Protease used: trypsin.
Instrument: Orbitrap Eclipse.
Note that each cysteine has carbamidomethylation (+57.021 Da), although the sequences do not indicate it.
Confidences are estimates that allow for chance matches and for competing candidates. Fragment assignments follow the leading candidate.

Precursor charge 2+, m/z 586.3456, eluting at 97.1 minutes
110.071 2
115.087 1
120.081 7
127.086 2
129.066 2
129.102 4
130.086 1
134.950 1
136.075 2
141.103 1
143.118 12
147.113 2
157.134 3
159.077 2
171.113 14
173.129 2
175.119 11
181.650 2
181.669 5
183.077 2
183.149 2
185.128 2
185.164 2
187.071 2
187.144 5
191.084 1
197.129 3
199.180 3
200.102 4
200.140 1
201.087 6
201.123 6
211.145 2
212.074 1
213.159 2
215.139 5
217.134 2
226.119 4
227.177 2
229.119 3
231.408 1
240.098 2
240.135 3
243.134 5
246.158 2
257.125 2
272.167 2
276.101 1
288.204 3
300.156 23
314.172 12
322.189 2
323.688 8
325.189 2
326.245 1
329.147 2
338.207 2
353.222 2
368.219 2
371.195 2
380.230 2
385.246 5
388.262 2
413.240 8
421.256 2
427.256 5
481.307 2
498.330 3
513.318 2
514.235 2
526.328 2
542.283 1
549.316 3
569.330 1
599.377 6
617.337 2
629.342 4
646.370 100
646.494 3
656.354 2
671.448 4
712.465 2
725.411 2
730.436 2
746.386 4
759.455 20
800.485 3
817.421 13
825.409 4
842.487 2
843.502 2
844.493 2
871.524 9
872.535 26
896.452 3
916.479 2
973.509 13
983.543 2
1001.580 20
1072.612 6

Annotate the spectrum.
y1 at 175.119 | y2 at 322.189 | y3 at 421.256 | y4 at 549.316 | y5 at 646.370 | y5^2+ at 323.688 | y6 at 759.455 | y6^2+ at 380.230 | y7 at 872.535 | y8 at 1001.580 | y9 at 1072.612 | b2 at 171.113 | b3 at 300.156 | b4 at 413.240 | b5 at 526.328 | y5-17 at 629.342 | a2 at 143.118 | a4 at 385.246 | a5 at 498.330 | int. AE-18 at 183.077 | int. LP-28 at 183.149 | int. LL-28 at 199.180 | int. AE at 201.087 | int. LP at 211.145 | int. EL-28 at 215.139 | int. PQ at 226.119 | int. LL at 227.177 | int. EL at 243.134 | int. AEL at 314.172 | int. PQV at 325.189 | int. AELL at 427.256 | imm F at 120.081

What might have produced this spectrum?
VAELLPQVFR, 99%